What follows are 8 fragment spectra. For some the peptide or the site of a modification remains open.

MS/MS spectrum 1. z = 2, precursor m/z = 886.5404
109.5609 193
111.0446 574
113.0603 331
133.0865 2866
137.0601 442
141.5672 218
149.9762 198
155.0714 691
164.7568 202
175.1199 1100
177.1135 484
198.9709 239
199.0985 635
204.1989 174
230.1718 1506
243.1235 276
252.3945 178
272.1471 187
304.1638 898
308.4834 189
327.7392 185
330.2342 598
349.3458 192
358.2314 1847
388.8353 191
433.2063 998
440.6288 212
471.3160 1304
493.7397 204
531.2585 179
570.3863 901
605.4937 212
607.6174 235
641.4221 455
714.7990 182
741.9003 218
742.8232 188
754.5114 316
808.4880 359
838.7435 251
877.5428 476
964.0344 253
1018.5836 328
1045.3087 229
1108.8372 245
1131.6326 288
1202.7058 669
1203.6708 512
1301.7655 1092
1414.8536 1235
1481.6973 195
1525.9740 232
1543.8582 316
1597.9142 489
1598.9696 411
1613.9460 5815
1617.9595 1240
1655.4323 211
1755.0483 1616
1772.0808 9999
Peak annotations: 175.12: y1, 230.17: tag ion, 304.16: y2, 330.23: a1, 358.23: b1, 433.21: y3, 471.32: b2, 570.39: b3, 641.42: b4, 754.51: b5, 877.54: p-H2O(2+), 1018.58: y6, 1202.71: y8, 1301.77: y9, 1414.85: y10, 1772.08: p
Match: [TMT6plex]-QLVALLK[TMT6plex]DEER (near certain)
Protein match: Epsin-2 (Epn2, Q8CHU3)

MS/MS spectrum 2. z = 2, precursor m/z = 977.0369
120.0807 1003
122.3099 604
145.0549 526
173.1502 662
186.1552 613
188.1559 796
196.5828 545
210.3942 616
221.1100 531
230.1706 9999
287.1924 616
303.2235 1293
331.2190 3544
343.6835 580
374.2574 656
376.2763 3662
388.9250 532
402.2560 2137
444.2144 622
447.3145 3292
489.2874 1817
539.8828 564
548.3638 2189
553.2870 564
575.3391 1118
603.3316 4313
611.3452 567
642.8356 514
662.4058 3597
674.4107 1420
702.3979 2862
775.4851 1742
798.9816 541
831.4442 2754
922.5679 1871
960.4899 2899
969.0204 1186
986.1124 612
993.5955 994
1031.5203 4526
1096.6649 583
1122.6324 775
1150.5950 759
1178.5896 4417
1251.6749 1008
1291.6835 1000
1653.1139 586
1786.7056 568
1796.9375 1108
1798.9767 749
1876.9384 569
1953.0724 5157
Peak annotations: 120.08: Imm-F, 230.17: tag ion, 303.22: a1, 331.22: b1, 374.26: a2, 376.28: y1, 402.26: b2, 447.31: y2, 489.29: b3, 548.36: y3, 575.34: a4, 603.33: b4, 662.41: y4, 702.40: b5, 775.49: y5, 831.44: b6, 922.57: y6, 960.49: b7, 993.60: y7, 1031.52: b8, 1122.63: y8, 1150.60: a9, 1178.59: b9, 1251.67: y9, 1291.68: b10, 1953.07: p
Match: [TMT6plex]-TASNVEEAFINTAK[TMT6plex] (near certain)
Protein match: Ras-related protein Rab-2A (Rab2a, P53994)

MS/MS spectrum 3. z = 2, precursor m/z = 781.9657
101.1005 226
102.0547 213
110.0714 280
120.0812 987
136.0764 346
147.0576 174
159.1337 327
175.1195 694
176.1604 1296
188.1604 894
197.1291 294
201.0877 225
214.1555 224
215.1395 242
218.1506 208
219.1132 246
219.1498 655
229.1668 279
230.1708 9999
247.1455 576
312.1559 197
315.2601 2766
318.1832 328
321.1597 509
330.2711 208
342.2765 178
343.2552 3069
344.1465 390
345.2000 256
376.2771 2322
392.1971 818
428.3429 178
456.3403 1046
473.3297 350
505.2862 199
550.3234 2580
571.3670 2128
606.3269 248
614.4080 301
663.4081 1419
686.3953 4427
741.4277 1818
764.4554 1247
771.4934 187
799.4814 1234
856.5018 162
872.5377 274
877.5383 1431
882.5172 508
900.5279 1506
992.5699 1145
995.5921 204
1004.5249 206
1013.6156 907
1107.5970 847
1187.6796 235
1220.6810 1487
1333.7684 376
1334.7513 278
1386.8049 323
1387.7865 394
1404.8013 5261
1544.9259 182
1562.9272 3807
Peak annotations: 197.13: internal-LT-H2O, 215.14: internal-LT, 230.17: tag ion, 315.26: a1, 343.26: b1, 344.15: internal-LDD, 376.28: y1, 428.34: a2, 456.34: b2, 550.32: y2, 571.37: b3, 663.41: y3, 686.40: b4, 764.46: y4, 799.48: b5, 872.54: a6, 877.54: y5, 882.52: b6-H2O, 900.53: b6, 992.57: y6, 1013.62: b7, 1107.60: y7, 1220.68: y8, 1562.93: p
Match: [TMT6plex]-ILDDLTLC[Propionamide]K[TMT6plex] (near certain)
Protein match: Keratin, type I cuticular Ha5 (Krt35, Q497I4)

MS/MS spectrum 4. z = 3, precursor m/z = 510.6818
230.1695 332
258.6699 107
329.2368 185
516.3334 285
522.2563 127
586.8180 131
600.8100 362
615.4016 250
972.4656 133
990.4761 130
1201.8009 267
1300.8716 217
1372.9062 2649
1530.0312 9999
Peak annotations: 230.17: tag ion, 329.24: b1, 1201.80: y6, 1530.03: p
Match: [TMT6plex]-VQIINK[TMT6plex]K[TMT6plex] (toss-up)

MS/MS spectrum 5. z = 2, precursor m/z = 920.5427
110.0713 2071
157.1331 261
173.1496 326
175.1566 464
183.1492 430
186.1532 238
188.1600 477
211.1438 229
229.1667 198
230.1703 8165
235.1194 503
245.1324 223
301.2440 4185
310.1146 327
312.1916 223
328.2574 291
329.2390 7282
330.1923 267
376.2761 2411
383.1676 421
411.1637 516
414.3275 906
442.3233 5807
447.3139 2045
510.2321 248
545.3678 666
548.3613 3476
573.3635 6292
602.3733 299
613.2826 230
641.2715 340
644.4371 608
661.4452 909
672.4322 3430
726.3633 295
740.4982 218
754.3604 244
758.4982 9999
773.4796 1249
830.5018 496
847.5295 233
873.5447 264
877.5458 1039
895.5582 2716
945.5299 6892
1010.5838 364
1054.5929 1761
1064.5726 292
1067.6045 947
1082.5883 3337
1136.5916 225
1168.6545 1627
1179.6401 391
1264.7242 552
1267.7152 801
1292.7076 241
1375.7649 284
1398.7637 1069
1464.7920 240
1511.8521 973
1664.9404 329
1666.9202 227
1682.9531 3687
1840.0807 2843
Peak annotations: 110.07: Imm-H, 183.15: internal-PI-CO, 211.14: internal-PI, 230.17: tag ion, 235.12: internal-HP, 245.13: internal-IM, 301.24: a1, 310.11: internal-GDH, 312.19: internal-PIT, 329.24: b1, 376.28: y1, 411.16: internal-TGDH, 414.33: a2, 442.32: b2, 447.31: y2, 545.37: a3, 548.36: y3, 573.36: b3, 644.44: a4, 661.45: y4, 672.43: b4, 758.50: y5, 773.48: b5, 830.50: b6, 877.55: y6-H2O, 895.56: y6, 945.53: b7, 1010.58: y7, 1054.59: a8, 1064.57: b8-H2O, 1067.60: y8, 1082.59: b8, 1168.65: y9, 1179.64: b9, 1267.72: y10, 1375.76: b11-H2O, 1398.76: y11, 1511.85: y12, 1840.08: p
Match: [TMT6plex]-VIMVTGDHPITAK[TMT6plex] (near certain)

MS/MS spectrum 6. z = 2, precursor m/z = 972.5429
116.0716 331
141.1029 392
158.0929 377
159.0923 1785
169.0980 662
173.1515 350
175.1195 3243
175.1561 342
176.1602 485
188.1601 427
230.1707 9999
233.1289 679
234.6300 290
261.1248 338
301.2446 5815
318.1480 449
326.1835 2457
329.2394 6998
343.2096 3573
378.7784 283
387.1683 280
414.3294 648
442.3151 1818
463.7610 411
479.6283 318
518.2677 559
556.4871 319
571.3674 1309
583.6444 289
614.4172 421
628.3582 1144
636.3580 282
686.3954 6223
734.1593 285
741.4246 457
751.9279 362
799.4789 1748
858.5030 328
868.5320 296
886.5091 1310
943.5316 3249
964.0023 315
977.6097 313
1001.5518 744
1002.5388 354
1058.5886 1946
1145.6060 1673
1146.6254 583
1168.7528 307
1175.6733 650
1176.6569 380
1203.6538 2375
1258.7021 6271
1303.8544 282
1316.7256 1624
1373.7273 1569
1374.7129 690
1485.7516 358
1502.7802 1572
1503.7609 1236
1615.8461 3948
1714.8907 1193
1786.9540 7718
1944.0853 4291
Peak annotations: 141.10: internal-PA-CO, 158.09: y1-NH3, 159.09: Imm-W, 169.10: internal-PA, 175.12: y1, 230.17: tag ion, 233.13: internal-PY-CO, 261.12: internal-PY, 301.24: a1, 318.15: internal-GPY, 326.18: y3-NH3, 329.24: b1, 343.21: y3, 414.33: a2, 571.37: b3, 628.36: y5, 686.40: b4, 799.48: b5, 886.51: b6, 943.53: b7, 1001.55: y8, 1058.59: y9, 1145.61: y10, 1203.65: b9, 1258.70: y11, 1316.73: b10, 1373.73: y12, 1485.75: y13-NH3, 1615.85: y14, 1944.09: p
Match: [TMT6plex]-VIEDLSGPYIWVPAR (near certain)
Protein match: Disks large homolog 4 (Dlg4, Q62108)

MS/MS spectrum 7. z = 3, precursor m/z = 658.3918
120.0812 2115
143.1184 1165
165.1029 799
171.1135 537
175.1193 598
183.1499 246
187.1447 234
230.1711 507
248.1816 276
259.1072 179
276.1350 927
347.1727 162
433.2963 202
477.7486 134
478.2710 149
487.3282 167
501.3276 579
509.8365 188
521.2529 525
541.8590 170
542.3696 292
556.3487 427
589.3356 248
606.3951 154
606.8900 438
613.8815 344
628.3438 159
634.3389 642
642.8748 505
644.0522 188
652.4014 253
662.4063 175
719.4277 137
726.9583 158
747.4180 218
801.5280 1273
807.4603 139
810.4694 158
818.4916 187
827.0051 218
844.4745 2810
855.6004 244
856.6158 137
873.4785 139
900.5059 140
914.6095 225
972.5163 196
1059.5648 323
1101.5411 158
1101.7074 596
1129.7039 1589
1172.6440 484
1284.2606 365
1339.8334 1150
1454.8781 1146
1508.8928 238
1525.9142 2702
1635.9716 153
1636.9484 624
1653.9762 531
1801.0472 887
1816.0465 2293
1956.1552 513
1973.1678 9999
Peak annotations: 175.12: y1, 230.17: tag ion, 501.33: b5(2+), 521.25: y4, 556.35: b6-H2O(2+), 613.88: b7(2+), 634.34: y5, 652.40: p-H2O(3+), 726.96: b9(2+), 747.42: y6, 801.53: b3, 844.47: y7, 914.61: b4, 1059.56: y9, 1101.71: a6, 1129.70: b6, 1172.64: y10, 1339.83: b8, 1973.17: p
Match: [TMT6plex]-K[TMT6plex]VDLSQPLIATC[Propionamide]R (near certain)
Protein match: Thiosulfate sulfurtransferase (Tst, P52196)

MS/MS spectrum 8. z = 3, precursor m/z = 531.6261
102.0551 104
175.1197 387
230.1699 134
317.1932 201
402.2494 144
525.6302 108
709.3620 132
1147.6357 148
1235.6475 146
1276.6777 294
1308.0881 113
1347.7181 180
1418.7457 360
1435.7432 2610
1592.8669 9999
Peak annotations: 102.06: Imm-E, 175.12: y1, 230.17: tag ion, 317.19: y3, 402.25: y5(2+), 525.63: p-H2O(3+), 1147.64: b6, 1235.65: y9, 1276.68: b7, 1347.72: b8, 1418.75: b9, 1592.87: p
Match: [TMT6plex]-QSSEEK[TMT6plex]EAAR (very likely)
Protein match: Guanine nucleotide-binding protein G(z) subunit alpha (Gnaz, O70443)

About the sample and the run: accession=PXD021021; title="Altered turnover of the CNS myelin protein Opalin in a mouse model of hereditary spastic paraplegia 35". Sample origin: Mus musculus. The study asks how loss of fatty acid 2-hydroxylase (FA2H), the cause of spastic paraplegia 35, changes the protein make-up of central nervous system myelin. Brain myelin from wild-type and FA2H knockout mice aged 6, 13 and 17 months was compared by TMT-labelled quantitative proteomics. Myelin purified from brain by sucrose gradient; acetone precipitation, DTT reduction, acrylamide alkylation, trypsin digestion, TMTsixplex labelling, OFFGEL fractionation (12 fractions), StageTip desalting; Easy-nLC C18 60 min gradient, Orbitrap Velos HCD top10. The digest was prepared with trypsin. Instrument used: LTQ Orbitrap Velos. Fragment m/z values are singly charged equivalents where a charge could be assigned, and as recorded otherwise.